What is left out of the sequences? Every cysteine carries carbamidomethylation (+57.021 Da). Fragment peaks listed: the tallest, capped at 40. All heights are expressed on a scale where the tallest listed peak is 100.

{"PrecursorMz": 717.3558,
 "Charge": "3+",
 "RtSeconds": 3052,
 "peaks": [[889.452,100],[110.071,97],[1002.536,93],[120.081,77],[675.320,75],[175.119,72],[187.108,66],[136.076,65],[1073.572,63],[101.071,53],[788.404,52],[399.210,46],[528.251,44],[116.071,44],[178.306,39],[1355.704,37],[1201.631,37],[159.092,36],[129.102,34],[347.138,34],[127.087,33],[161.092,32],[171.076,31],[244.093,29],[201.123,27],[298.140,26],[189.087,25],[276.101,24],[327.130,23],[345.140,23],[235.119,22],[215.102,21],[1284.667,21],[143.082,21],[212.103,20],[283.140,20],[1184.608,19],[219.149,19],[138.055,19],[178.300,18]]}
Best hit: STQDTVVAM[+15.9949]QALTLFESHR
Conf.: 0.99
Formula: C91H148N26O32S | Theoretical neutral mass: 2149.0474 Da | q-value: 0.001 | Taxon: Scylla paramamosain | Observed mass: 2149.046 Da | Cleavage: one end was not made by the enzyme
Assigned peaks:
y1 175.119
y3 399.210
y4 528.251
y5 675.320
y6 788.404
y7 889.452
y8 1002.536
y9 1073.572
y10 1201.631
b2 189.087
y10-NH3 1184.608
y11-CH4SO 1284.667
y12-CH4SO 1355.704
b2-H2O 171.076
a2 161.092
int. TV 201.123
int. QD 244.093
int. M[+15.9949]Q 276.101
int. TQD-H2O 327.130
int. TQD 345.140
int. AM[+15.9949]Q 347.138
Imm-Q 101.071
Imm-H 110.071
Imm-F 120.081

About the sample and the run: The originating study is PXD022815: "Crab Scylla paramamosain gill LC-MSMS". Sample origin: Scylla paramamosain. The peptides come from proteins digested with trypsin. Mass spectrometer: Orbitrap Fusion Lumos. Fragmentation method: HCD.